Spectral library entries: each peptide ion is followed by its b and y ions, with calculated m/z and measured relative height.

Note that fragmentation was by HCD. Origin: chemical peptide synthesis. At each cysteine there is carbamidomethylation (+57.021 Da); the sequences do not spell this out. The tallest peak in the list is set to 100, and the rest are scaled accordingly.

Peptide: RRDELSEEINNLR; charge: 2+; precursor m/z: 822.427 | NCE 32
```
[744.376,100] "y12 2+"
[175.119,45] "y1"
[1331.644,41] "y11"
[1216.617,37] "y10"
[313.210,32] "b2"
[428.236,28] "b3"
[629.373,26] "y5"
[758.416,20] "y6"
[1087.574,15] "y9"
[735.371,12] "b12 2+"
[1469.734,9] "b12"
[678.829,8] "b11 2+"
[402.246,8] "y3"
[886.438,7] "b7"
[1015.480,7] "b8"
[887.458,7] "y7"
[1487.745,6] "y12"
[757.395,6] "b6"
```

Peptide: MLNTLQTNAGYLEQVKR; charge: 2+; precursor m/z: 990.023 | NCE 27
```
[1406.739,100] "y12"
[1278.680,92] "y11"
[992.552,67] "y8"
[1177.632,55] "y10"
[460.222,53] "b4"
[867.960,50] "y15 2+"
[359.175,33] "b3"
[1063.589,30] "y9"
[573.307,29] "b5"
[175.119,29] "y1"
[1519.823,25] "y13"
[772.468,23] "y6"
[987.493,22] "b9"
[659.383,21] "y5"
[530.341,19] "y4"
[402.282,18] "y3"
[760.415,14] "y13 2+"
[303.214,14] "y2"
[245.132,14] "b2"
[701.365,13] "b6"
[935.531,11] "y7"
[703.873,10] "y12 2+"
```

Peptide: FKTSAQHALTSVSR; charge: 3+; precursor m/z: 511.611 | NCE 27
```
[629.331,100] "y12 2+"
[276.171,20] "b2"
[549.299,16] "y5"
[662.383,16] "y6"
[578.807,15] "y11 2+"
[436.225,14] "b8 2+"
[733.420,11] "y7"
[400.706,10] "b7 2+"
[435.743,9] "y8 2+"
[693.378,6] "y13 2+"
[535.287,6] "b5"
[535.291,6] "y10 2+"
[448.251,5] "y4"
[492.767,5] "b9 2+"
[870.479,4] "y8"
[377.218,3] "b3"
[499.773,2] "y9 2+"
[543.291,1] "b10 2+"
[175.119,1] "y1"
[361.219,1] "y3"
[262.151,1] "y2"
[800.405,1] "b7"
[586.807,1] "b11 2+"
[998.538,1] "y9"
[181.113,1] "y3 2+"
[464.250,1] "b4"
[332.177,1] "b6 2+"
[636.341,1] "b12 2+"
[275.153,1] "y5 2+"
[331.695,1] "y6 2+"
[1069.575,1] "y10"
[679.857,1] "b13 2+"
[1156.607,1] "y11"
[984.526,1] "b9"
```